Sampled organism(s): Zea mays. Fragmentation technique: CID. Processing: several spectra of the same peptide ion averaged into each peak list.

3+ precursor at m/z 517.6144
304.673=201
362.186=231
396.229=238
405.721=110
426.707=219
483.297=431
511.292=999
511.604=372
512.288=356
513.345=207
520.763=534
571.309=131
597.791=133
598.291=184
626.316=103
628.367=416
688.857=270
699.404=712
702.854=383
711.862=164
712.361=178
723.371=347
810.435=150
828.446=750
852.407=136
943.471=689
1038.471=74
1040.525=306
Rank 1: RKPEPDEADRPLK, probability 0.99
Mods: none
Chemical formula: C66H111N21O22
Calculated mass: 1549.8213 Da
Explained intensity: 91%
Backbone bonds with an ion: 8 of 12
Order not fixed by the main ion series: R1-E4, P11-L12
Annotated peaks: b5++ (304.673), b6++ (362.186), y7-H2O++ (405.721), b7++ (426.707), a4+ (483.297), b4+ (511.292), p-H2O+++ (511.604), b4+ isotope (512.288), y4+ (513.345), y9++ (520.763), b10++ (597.791), b10++ isotope (598.291), y5+ (628.367), y12-H2O++ (688.857), y6+ (699.404), b12++ (702.854), b6+ (723.371), y7-H2O+ (810.435), y7+ (828.446), b7+ (852.407), y8+ (943.471), b9+ (1038.471), y9+ (1040.525)